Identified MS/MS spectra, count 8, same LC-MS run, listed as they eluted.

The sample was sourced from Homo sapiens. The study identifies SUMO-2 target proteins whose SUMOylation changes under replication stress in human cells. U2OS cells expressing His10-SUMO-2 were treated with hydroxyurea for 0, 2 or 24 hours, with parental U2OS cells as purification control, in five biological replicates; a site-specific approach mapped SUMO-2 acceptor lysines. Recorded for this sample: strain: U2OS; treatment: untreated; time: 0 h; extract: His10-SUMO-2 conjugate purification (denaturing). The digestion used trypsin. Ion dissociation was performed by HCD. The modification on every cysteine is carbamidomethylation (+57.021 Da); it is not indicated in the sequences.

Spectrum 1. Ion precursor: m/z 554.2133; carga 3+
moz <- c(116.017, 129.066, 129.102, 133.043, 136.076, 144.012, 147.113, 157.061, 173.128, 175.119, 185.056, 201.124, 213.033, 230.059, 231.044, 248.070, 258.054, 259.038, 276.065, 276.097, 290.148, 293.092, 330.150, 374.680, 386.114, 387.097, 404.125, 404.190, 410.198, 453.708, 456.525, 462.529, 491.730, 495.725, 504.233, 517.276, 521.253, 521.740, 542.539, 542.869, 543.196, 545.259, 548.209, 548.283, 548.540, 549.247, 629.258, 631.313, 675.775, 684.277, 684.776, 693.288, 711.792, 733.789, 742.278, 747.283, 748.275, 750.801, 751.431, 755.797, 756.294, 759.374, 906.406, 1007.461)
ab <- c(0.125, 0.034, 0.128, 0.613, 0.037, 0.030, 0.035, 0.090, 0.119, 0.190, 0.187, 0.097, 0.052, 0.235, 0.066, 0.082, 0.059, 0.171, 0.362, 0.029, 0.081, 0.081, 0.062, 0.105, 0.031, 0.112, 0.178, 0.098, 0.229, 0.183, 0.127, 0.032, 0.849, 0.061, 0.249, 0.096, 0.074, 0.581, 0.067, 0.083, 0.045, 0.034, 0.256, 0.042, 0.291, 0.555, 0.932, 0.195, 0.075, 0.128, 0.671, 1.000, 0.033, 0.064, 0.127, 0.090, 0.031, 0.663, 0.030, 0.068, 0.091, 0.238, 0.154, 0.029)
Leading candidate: CDQCDYACRQER
Assignment confidence: 99%
Other candidates: -
Precursor error: -0.4 ppm
Source protein: Transcriptional repressor CTCF (CTCF, P49711)
Protein's organism: Homo sapiens
Measured neutral mass: 1659.618 Da
Residues whose order the peaks leave open: C8-E11
What each peak is: 175.12 y1, 374.68 y5²⁺, 410.20 y6²⁺, 491.73 y7²⁺, 549.25 y8²⁺, 629.26 y9²⁺, 693.29 y10²⁺, 462.53 y10³⁺, 750.80 y11²⁺, 276.07 b2, 404.13 b3, 684.28 y10-H2O²⁺, 684.78 y10-NH3²⁺, 258.05 b2-H2O, 386.11 b3-H2O, 387.10 b3-NH3, 133.04 a1, 248.07 a2, 548.21 prec-H2O³⁺, 548.54 prec-NH3³⁺, 136.08 Imm-Y

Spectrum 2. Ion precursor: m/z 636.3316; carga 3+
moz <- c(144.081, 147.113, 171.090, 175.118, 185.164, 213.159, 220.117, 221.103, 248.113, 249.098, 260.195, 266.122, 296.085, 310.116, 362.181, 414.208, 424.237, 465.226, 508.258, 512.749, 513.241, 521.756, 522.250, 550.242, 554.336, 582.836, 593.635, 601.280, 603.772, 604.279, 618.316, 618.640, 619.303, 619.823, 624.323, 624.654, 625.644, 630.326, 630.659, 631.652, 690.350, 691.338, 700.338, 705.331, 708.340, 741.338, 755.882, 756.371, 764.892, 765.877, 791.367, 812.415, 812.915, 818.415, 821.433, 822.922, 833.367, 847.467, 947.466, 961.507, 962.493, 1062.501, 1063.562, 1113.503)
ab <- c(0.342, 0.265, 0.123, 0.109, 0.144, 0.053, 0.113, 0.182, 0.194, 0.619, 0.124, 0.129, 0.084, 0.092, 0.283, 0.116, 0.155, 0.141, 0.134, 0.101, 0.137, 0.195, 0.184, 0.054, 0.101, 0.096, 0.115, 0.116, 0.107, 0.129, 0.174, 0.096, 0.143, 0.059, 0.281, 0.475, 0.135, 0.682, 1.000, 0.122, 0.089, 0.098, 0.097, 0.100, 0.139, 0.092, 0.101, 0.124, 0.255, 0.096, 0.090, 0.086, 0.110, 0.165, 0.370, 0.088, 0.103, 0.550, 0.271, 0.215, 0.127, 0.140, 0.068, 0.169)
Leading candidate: QHLLTDHTNPNFQTLK
Assignment confidence: 90%
Other candidates: -
Precursor error: +1.7 ppm
Source protein: Zinc finger protein 106 (ZNF106, Q9H2Y7)
Protein's organism: Homo sapiens
Measured neutral mass: 1905.973 Da
Residues whose order the peaks leave open: Q1-H2, T5-T8, P10-T14
What each peak is: 147.11 y1, 260.20 y2, 847.47 y7, 424.24 y7²⁺, 961.51 y8, 708.34 y12²⁺, 764.89 y13²⁺, 821.43 y14²⁺, 266.12 b2, 755.88 y13-H2O²⁺, 756.37 y13-NH3²⁺, 812.92 y14-NH3²⁺, 248.11 b2-H2O, 249.10 b2-NH3, 362.18 b3-NH3, 690.35 b6-H2O, 691.34 b6-NH3, 414.21 b7-H2O²⁺, 465.23 b8-NH3²⁺, 521.76 b9-H2O²⁺, 522.25 b9-NH3²⁺, 630.33 prec-H2O³⁺, 630.66 prec-NH3³⁺

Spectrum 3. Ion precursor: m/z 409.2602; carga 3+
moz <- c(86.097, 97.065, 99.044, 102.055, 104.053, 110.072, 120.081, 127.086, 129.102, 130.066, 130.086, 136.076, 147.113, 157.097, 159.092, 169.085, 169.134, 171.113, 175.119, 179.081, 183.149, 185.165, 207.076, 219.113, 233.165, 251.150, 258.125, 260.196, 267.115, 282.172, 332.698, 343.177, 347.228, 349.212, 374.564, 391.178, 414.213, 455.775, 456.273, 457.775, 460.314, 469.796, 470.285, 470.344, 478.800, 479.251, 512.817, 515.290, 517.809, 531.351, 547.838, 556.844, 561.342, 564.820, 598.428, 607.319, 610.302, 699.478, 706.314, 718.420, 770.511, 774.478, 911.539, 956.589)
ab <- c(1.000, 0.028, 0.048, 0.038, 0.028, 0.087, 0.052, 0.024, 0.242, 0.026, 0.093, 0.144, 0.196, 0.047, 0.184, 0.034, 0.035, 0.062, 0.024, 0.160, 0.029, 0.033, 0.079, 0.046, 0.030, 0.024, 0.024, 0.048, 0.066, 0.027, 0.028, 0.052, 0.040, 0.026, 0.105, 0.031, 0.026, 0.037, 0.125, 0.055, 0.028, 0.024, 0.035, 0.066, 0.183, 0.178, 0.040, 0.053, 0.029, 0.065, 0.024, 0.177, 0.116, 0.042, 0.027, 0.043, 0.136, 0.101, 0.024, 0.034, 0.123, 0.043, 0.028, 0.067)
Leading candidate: IGVWATKPILK
Assignment confidence: 99%
Other candidates: -
Precursor error: -0.5 ppm
Source protein: PR domain zinc finger protein 2 (PRDM2, Q13029)
Protein's organism: Homo sapiens
Measured neutral mass: 1224.759 Da
Residues whose order the peaks leave open: K7-I9
What each peak is: 147.11 y1, 260.20 y2, 598.43 y5, 699.48 y6, 770.51 y7, 956.59 y8, 478.80 y8²⁺, 556.84 y10²⁺, 171.11 b2, 129.10 y1-H2O, 130.09 y1-NH3, 469.80 y8-H2O²⁺, 470.29 y8-NH3²⁺, 547.84 y10-H2O²⁺, 157.10 GV internal, 258.13 WA internal, 343.18 GVW internal, 414.21 GVWA internal, 86.10 Imm-L/I, 159.09 Imm-W

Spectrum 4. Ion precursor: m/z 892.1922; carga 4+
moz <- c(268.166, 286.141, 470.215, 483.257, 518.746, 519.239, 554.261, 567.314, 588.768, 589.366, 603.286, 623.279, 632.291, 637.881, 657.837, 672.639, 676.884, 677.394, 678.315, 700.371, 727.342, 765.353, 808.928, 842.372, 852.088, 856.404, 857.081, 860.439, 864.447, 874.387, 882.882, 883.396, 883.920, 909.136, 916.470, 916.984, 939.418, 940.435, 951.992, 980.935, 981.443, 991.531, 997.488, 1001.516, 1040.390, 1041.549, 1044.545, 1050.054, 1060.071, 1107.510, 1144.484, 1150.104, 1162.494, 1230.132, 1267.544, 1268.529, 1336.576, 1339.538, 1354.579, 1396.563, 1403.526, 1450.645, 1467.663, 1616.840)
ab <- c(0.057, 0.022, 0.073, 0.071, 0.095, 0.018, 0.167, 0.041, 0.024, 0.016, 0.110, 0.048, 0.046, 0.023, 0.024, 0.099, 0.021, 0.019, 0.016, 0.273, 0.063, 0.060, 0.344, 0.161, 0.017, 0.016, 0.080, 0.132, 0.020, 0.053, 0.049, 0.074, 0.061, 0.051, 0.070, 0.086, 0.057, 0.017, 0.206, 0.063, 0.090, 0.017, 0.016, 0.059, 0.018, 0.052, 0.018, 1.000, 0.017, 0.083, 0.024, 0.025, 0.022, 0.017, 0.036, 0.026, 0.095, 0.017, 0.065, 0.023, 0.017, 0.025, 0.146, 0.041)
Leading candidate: SPTPALCDPPACSLPVASQPPQHLSEAGRGPVGSK
Assignment confidence: 85%
Other candidates: something else, probability 15%
Precursor error: -1.6 ppm
Source protein: Arginine-glutamic acid dipeptide repeats protein (RERE, Q9P2R6)
Protein's organism: Homo sapiens
Measured neutral mass: 3564.740 Da
Residues whose order the peaks leave open: S1-T3, P4-L6, P10-A11, S18-Q19, P20-L24, S25-K35
What each peak is: 1044.55 y11, 1616.84 y16, 808.93 y16²⁺, 916.47 y18²⁺, 951.99 y19²⁺, 1001.52 y20²⁺, 1050.05 y21²⁺, 700.37 y21³⁺, 1150.10 y23²⁺, 1230.13 y24²⁺, 286.14 b3, 567.31 b6, 727.34 b7, 842.37 b8, 939.42 b9, 1107.51 b11, 1267.54 b12, 1354.58 b13, 1467.66 b14, 864.45 y17-NH3²⁺, 1041.55 y21-NH3²⁺, 1336.58 b13-H2O, 268.17 PVA internal, 483.26 PVASQ internal

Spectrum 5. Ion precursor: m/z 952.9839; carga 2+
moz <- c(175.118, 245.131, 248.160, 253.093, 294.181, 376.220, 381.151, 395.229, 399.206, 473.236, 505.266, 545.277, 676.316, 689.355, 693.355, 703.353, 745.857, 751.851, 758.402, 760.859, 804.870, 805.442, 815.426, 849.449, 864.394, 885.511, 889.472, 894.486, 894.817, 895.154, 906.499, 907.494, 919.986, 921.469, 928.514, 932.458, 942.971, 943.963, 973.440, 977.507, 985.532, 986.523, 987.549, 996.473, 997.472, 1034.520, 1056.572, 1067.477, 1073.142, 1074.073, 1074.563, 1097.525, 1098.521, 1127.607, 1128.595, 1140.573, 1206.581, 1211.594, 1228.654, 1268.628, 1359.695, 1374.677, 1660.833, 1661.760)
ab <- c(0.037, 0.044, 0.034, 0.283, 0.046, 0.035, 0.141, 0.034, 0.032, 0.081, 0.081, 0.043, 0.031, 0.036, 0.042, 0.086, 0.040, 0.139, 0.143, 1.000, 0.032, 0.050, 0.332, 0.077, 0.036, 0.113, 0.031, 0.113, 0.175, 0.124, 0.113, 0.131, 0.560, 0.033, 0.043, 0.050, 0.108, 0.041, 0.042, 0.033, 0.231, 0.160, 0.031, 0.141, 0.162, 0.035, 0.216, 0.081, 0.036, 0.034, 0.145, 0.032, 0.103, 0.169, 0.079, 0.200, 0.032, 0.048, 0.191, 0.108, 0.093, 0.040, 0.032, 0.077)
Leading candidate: LMATQMTAAGLGPGVEQTK as its M+1 isotope
Assignment confidence: 90%
Other candidates: -
Source protein: Symplekin (SYMPK, Q92797)
Protein's organism: Homo sapiens
Measured neutral mass: 1903.953 Da (M+1 peak)
Residues whose order the peaks leave open: L1-M2, A3-Q5, P13-V15, T18-K19
What each peak is: 248.16 y2, 376.22 y3, 505.27 y4, 758.40 y7, 815.43 y8, 928.51 y9, 985.53 y10, 1056.57 y11, 1127.61 y12, 1228.65 y13, 1359.70 y14, 245.13 b2, 545.28 b5, 676.32 b6, 399.21 b4-H2O, 943.96 prec-NH3²⁺

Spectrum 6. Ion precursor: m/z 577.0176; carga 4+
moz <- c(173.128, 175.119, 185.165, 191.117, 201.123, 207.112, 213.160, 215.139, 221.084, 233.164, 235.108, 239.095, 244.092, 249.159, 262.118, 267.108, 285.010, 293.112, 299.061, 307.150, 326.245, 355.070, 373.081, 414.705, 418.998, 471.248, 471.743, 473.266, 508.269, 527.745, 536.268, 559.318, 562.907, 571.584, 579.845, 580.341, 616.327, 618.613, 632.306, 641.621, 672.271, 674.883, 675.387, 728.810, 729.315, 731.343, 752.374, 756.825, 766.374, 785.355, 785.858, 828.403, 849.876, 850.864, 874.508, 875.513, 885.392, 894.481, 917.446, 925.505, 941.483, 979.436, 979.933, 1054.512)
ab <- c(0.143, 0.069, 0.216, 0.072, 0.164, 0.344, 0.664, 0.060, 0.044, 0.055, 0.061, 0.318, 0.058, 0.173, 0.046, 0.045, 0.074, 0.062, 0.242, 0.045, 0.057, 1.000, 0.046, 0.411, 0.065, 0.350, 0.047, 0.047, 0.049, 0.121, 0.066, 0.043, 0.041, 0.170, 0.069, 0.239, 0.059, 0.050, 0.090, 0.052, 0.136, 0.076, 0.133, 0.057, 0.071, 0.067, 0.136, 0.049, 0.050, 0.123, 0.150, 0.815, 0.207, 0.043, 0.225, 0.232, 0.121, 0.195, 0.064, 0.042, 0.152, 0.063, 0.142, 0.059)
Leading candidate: LSFSTAELLCMHYTDHHSR
Assignment confidence: 90%
Other candidates: -
Precursor error: -0.1 ppm
Source protein: Zinc finger protein 462 (ZNF462, Q96JM2)
Protein's organism: Homo sapiens
Measured neutral mass: 2304.041 Da
Residues whose order the peaks leave open: L1-S2, S4-T5, C10-D15, H16-S18
What each peak is: 175.12 y1, 672.27 y10²⁺, 728.81 y11²⁺, 785.36 y12²⁺, 849.88 y13²⁺, 979.44 y16²⁺, 201.12 b2, 536.27 b5, 885.39 b15²⁺, 173.13 a2, 729.32 y11²⁺+i, 785.86 y12²⁺+i, 979.93 y16²⁺+i

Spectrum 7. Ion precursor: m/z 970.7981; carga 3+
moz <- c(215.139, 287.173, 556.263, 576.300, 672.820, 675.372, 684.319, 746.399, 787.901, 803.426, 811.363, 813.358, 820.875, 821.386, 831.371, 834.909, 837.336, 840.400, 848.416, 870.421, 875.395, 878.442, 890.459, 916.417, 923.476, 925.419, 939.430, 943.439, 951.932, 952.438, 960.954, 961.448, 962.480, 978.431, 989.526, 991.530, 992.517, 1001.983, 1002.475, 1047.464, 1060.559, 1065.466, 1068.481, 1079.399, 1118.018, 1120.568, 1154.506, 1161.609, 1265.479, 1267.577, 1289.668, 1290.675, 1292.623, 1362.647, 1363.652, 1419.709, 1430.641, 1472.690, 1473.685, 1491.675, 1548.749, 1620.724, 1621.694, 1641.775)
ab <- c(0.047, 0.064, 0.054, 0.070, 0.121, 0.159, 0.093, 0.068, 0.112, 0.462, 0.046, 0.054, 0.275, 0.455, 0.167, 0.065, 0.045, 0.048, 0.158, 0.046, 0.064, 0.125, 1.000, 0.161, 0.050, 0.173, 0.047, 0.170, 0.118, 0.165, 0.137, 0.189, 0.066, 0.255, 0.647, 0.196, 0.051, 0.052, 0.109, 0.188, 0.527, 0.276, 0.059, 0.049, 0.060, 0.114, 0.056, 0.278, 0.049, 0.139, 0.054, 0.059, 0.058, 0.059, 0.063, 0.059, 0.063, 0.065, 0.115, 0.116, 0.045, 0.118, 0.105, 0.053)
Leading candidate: EYSNHSIFSPSLEEQTAVSGAVNDSIK as its M+1 isotope
Assignment confidence: 90%
Other candidates: -
Source protein: Histone-lysine N-methyltransferase MECOM (MECOM, Q03112)
Protein's organism: Homo sapiens
Measured neutral mass: 2909.372 Da (M+1 peak)
Residues whose order the peaks leave open: E1-I7, P10-L12, N23-K27
What each peak is: 576.30 y5, 675.37 y6, 746.40 y7, 803.43 y8, 890.46 y9, 989.53 y10, 1060.56 y11, 1161.61 y12, 1289.67 y13, 831.37 b7, 978.43 b8, 1065.47 b9, 1362.65 b12, 1491.68 b13, 1620.72 b14, 925.42 b16²⁺, 1118.02 b21²⁺, 813.36 b7-H2O, 1047.46 b9-H2O, 672.82 b12-H2O²⁺, 1473.69 b13-H2O, 916.42 b16-H2O²⁺, 951.93 b17-H2O²⁺, 556.26 PSLEE internal, 684.32 PSLEEQ internal, 952.44 b17-H2O²⁺+i, 1290.68 y13+i, 1363.65 b12+i

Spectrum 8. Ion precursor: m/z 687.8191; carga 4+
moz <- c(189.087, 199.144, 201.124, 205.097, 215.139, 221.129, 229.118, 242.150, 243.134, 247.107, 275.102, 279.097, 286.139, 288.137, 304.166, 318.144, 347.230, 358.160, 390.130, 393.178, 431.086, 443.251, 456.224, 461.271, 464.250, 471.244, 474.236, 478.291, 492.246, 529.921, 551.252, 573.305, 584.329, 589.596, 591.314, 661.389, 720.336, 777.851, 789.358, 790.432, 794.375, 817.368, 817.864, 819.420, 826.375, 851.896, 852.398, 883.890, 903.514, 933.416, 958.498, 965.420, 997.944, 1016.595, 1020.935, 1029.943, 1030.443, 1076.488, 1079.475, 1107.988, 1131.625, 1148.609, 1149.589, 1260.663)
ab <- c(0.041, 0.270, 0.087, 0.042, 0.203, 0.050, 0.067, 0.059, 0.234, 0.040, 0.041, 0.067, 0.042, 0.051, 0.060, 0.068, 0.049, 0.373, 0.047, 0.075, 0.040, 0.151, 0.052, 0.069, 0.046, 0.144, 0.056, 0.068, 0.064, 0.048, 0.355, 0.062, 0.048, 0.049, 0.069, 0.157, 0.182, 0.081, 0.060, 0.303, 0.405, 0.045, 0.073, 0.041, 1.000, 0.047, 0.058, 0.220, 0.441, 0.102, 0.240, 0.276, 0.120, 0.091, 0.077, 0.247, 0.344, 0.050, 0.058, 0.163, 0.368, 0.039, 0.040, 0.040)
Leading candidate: VVSTFGVEYDPDTM[Oxidation]QFHWDRFR
Assignment confidence: 90%
Other candidates: -
Precursor error: +1.3 ppm
Source protein: Chromodomain-helicase-DNA-binding protein 8 (CHD8, Q9HCK8)
Protein's organism: Homo sapiens
Measured neutral mass: 2747.247 Da
Residues whose order the peaks leave open: S3-F5, T13-D19, R20-R22
What each peak is: 478.29 y3, 720.34 y10²⁺, 777.85 y11²⁺, 826.38 y12²⁺, 551.25 y12³⁺, 883.89 y13²⁺, 589.60 y13³⁺, 965.42 y14²⁺, 1029.94 y15²⁺, 1079.48 y16²⁺, 1107.99 y17²⁺, 199.14 b2, 591.31 b6, 819.42 b8, 794.38 y12-CH4SO²⁺, 817.37 y12-H2O²⁺, 817.86 y12-NH3²⁺, 851.90 y13-CH4SO²⁺, 933.42 y14-CH4SO²⁺, 997.94 y15-CH4SO²⁺, 1020.94 y15-H2O²⁺, 573.31 b6-H2O, 286.14 GVE internal, 304.17 FGV internal, 393.18 STFG internal, 852.40 y13-CH4SO²⁺+i, 1030.44 y15²⁺+i